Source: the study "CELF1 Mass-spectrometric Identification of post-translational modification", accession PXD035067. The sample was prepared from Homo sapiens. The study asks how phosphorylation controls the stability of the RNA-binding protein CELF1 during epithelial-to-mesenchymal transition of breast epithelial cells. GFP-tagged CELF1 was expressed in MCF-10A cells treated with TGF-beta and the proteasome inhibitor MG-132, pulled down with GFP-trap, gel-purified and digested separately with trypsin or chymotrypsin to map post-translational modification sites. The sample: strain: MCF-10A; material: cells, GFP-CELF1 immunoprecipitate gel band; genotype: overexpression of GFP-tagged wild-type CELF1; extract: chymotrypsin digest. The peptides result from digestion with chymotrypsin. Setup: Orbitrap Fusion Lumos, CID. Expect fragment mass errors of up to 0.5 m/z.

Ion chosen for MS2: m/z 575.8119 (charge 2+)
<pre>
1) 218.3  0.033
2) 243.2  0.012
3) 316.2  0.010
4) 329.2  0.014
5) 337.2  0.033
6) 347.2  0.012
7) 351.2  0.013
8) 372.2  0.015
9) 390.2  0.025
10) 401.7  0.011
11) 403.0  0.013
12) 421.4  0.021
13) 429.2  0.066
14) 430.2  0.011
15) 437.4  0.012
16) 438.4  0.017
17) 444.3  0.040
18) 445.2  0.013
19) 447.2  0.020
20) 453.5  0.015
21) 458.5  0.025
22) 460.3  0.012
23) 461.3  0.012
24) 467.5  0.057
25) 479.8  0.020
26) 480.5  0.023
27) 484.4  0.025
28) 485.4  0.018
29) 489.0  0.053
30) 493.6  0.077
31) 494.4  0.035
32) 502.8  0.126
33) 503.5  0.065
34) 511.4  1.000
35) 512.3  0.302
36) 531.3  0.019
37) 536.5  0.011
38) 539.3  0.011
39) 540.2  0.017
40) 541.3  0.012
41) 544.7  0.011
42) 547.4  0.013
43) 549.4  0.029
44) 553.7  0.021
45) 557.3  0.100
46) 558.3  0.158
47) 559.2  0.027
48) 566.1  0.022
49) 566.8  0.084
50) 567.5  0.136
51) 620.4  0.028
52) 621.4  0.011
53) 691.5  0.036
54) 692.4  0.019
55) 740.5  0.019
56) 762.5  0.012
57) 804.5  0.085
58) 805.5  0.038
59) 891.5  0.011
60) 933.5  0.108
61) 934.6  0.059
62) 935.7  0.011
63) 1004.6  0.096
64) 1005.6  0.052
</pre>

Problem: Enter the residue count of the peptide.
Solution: 10 residues in total.

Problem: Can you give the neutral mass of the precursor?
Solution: 1149.609 Da, obtained as 2 × (m/z − 1.00728).

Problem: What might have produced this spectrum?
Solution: YTRKAALEAQ 99%

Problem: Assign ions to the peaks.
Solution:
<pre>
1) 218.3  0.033 y2
2) 243.2  0.012 none
3) 316.2  0.010 none
4) 329.2  0.014 none
5) 337.2  0.033 none
6) 347.2  0.012 none
7) 351.2  0.013 none
8) 372.2  0.015 none
9) 390.2  0.025 none
10) 401.7  0.011 none
11) 403.0  0.013 none
12) 421.4  0.021 b3
13) 429.2  0.066 none
14) 430.2  0.011 none
15) 437.4  0.012 none
16) 438.4  0.017 none
17) 444.3  0.040 none
18) 445.2  0.013 none
19) 447.2  0.020 none
20) 453.5  0.015 none
21) 458.5  0.025 none
22) 460.3  0.012 none
23) 461.3  0.012 none
24) 467.5  0.057 none
25) 479.8  0.020 none
26) 480.5  0.023 none
27) 484.4  0.025 none
28) 485.4  0.018 none
29) 489.0  0.053 none
30) 493.6  0.077 none
31) 494.4  0.035 none
32) 502.8  0.126 b9²⁺
33) 503.5  0.065 none
34) 511.4  1.000 none
35) 512.3  0.302 none
36) 531.3  0.019 none
37) 536.5  0.011 none
38) 539.3  0.011 none
39) 540.2  0.017 none
40) 541.3  0.012 none
41) 544.7  0.011 none
42) 547.4  0.013 none
43) 549.4  0.029 b4
44) 553.7  0.021 none
45) 557.3  0.100 none
46) 558.3  0.158 none
47) 559.2  0.027 none
48) 566.1  0.022 none
49) 566.8  0.084 prec-H2O²⁺
50) 567.5  0.136 none
51) 620.4  0.028 b5
52) 621.4  0.011 b5 13C
53) 691.5  0.036 b6
54) 692.4  0.019 b6 13C
55) 740.5  0.019 none
56) 762.5  0.012 none
57) 804.5  0.085 b7
58) 805.5  0.038 b7 13C
59) 891.5  0.011 none
60) 933.5  0.108 b8
61) 934.6  0.059 b8 13C
62) 935.7  0.011 none
63) 1004.6  0.096 b9
64) 1005.6  0.052 b9 13C
</pre>

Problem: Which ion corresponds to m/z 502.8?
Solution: m/z 502.8 is assigned as b9²⁺, that is, the first 9 residues (YTRKAALEA), charge 2+.

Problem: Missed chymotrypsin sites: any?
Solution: It contains 2, located after Y1 and L7.

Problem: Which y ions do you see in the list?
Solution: y2.